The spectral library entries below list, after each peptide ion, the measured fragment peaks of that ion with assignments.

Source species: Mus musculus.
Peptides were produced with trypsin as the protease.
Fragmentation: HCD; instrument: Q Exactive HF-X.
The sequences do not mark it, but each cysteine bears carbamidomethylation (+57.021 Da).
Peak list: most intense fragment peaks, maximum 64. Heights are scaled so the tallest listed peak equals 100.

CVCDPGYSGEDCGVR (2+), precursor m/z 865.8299
  1471.559, 16 y13
  1454.527, 2 y13-NH3
  1311.531, 15 y12
  1196.501, 100 y11
  1178.488, 2 y11-H2O
  1099.450, 12 y10
  1043.441, 2
  1042.421, 8 y9
  992.398, 2
  879.549, 2
  879.363, 30 y8
  857.459, 2
  856.832, 3 precursor-H2O²⁺
  853.315, 3
  852.291, 5
  848.430, 2
  809.931, 8
  809.428, 3
  808.922, 2
  792.330, 15 y7
  735.308, 2 y6
  706.265, 2
  689.244, 3 b6
  671.230, 2 b6-H2O
  633.293, 3
  606.262, 6 y5
  598.856, 2
  598.754, 24 y11²⁺
  593.213, 2
  565.209, 2
  535.165, 25 b4
  520.200, 5
  517.158, 4 b4-H2O
  491.241, 14 y4
  469.181, 2
  444.155, 5
  429.221, 6
  420.138, 19 b3
  405.182, 2
  403.113, 2
  402.129, 2 b3-H2O
  398.145, 2
  392.143, 5 a3
  375.133, 3 int. VCD
  331.210, 3 y3
  329.129, 2
  303.949, 6
  303.906, 2
  283.139, 2
  277.136, 3
  276.065, 11 int. CD
  260.107, 57 b2
  232.112, 86 a2
  215.086, 3
  185.057, 3
  175.120, 6 y1
  169.097, 8
  155.082, 2 int. PG
  141.103, 4
  133.043, 14 a1
  132.940, 4
  129.103, 13
  102.055, 5 imm(E)
  101.072, 2
Posterior probability: 99%

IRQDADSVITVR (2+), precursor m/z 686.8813
  1155.529, 4
  1127.491, 4
  1104.568, 4
  1103.584, 6
  975.507, 3 y9
  972.435, 3
  969.462, 5
  925.442, 3
  910.444, 35
  909.471, 5
  885.437, 5 b8
  869.409, 16
  868.401, 10
  860.486, 7 y8
  755.331, 6
  754.336, 6
  699.345, 13 b6
  678.368, 8 precursor-NH3²⁺
  677.870, 7
  677.354, 5
  674.421, 15 y6
  669.364, 8
  668.354, 6
  664.874, 5
  623.284, 5
  621.828, 4 y11-NH3²⁺
  564.315, 3
  555.251, 3
  541.293, 3
  540.268, 4
  513.279, 12 b4
  455.276, 4
  454.771, 3
  427.185, 5
  411.190, 5
  371.296, 3
  371.241, 100
  354.217, 8
  303.940, 8
  282.144, 3
  267.116, 3
  253.167, 8 b2-NH3
  252.073, 15
  245.133, 3
  243.135, 4
  217.138, 5
  217.082, 9
  216.263, 13
  212.042, 9
  204.135, 5
  194.031, 26
  189.088, 7
  187.072, 7
  186.088, 4
  176.020, 24
  175.119, 25 y1
  169.134, 6
  169.061, 3
  147.113, 6
  136.076, 5
  129.103, 15
  110.072, 4
  102.055, 6
  101.071, 3 imm(Q)
Posterior probability: 99%